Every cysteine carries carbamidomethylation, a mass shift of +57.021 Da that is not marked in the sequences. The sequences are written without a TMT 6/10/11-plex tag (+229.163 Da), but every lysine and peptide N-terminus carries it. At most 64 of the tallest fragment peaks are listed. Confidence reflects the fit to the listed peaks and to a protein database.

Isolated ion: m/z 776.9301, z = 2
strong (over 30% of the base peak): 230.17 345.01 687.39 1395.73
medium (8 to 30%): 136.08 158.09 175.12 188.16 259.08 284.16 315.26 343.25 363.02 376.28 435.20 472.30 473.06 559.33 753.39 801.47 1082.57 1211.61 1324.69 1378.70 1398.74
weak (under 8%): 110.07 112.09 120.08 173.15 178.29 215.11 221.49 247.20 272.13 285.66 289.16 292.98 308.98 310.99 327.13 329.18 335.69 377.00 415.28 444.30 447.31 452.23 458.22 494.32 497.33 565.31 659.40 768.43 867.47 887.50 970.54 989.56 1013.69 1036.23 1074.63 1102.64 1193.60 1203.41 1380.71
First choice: LESQISTLYGGR
How sure: 0.99
Alternatives: none in contention
Modified residues: only the fixed ones; Calculated mass: 1551.8460 Da; Explained intensity: 48%; Bonds covered: 10 of 11; Neutral mass: 1551.846 Da; Order not shown by the fragments: none
Fragment matches:
ion	m/z
Imm-R-NH3	112.09
Imm-Y	136.08
y1-NH3+	158.09
y1+	175.12
y2-NH3+	215.11
cleaved tag	230.17
y3-NH3+	272.13
y3+	289.16
a1+	315.26
internal-SQI	329.18
b1+	343.25
y4-NH3+	435.20
a2+	444.30
y4+	452.23
internal-ESQI	458.22
b2+	472.30
b3+	559.33
y5+	565.31
a4+	659.40
b4+	687.39
y7+	753.39
b6+	887.50
b7-H2O+	970.54

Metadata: Cleavage enzyme: trypsin. Acquisition was done on Orbitrap Fusion Lumos.